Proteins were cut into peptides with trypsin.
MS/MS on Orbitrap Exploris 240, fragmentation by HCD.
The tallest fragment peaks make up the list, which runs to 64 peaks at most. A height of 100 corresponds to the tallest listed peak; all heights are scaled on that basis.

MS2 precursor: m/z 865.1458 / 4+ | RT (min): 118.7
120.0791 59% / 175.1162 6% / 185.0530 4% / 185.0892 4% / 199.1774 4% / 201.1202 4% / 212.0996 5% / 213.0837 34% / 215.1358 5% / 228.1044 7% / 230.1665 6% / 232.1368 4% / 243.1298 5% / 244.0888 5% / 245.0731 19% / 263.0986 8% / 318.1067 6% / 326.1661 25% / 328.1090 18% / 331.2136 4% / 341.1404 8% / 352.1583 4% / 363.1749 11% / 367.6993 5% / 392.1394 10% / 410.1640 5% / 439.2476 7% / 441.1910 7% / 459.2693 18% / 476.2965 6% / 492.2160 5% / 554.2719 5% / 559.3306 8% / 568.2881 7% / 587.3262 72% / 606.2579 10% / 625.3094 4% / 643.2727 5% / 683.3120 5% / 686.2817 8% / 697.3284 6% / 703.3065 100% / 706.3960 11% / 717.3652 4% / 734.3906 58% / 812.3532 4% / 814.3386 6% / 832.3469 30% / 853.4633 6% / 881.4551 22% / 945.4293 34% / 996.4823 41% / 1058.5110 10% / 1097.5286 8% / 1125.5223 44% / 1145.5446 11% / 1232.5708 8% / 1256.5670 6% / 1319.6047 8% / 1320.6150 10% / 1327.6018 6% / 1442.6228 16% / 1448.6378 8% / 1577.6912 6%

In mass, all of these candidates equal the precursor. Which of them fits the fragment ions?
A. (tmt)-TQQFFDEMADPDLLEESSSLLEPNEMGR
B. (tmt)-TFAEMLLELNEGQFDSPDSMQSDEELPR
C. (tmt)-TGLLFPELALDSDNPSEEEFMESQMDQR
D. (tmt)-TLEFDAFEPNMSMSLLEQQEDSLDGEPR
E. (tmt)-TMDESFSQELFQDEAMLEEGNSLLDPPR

Option: A; peptide: (tmt)-TQQFFDEMADPDLLEESSSLLEPNEMGR.

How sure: 0.99
Fragment matches:
120.0791 immonium F
175.1162 y1
185.0892 int. DP-CO
201.1202 int. SL
212.0996 int. PN
213.0837 int. DP
215.1358 int. LE-CO
230.1665 whole tag
232.1368 y2
243.1298 int. LE
244.0888 int. NE
245.0731 int. DE
263.0986 int. FD
318.1067 int. MAD
326.1661 int. PDL
328.1090 int. DPD
331.2136 b1
341.1404 int. EPN
352.1583 y6^2+
363.1749 y3
392.1394 int. FDE
410.1640 int. FFD
439.2476 int. PDLL
441.1910 int. DPDL
459.2693 b2
492.2160 y4
559.3306 a3
568.2881 int. PDLLE
587.3262 b3
606.2579 y5
686.2817 y6-NH3
697.3284 int. PDLLEE
703.3065 y6
706.3960 a4
717.3652 b4-NH3
734.3906 b4
814.3386 y7-H2O
832.3469 y7
853.4633 a5
881.4551 b5
945.4293 y8
996.4823 b6
1058.5110 y9
1097.5286 a7
1125.5223 b7
1145.5446 y10
1232.5708 y11
1256.5670 b8
1319.6047 y12
1320.6150 y12 M+1
1327.6018 b9
1442.6228 b10
1448.6378 y13
1577.6912 y14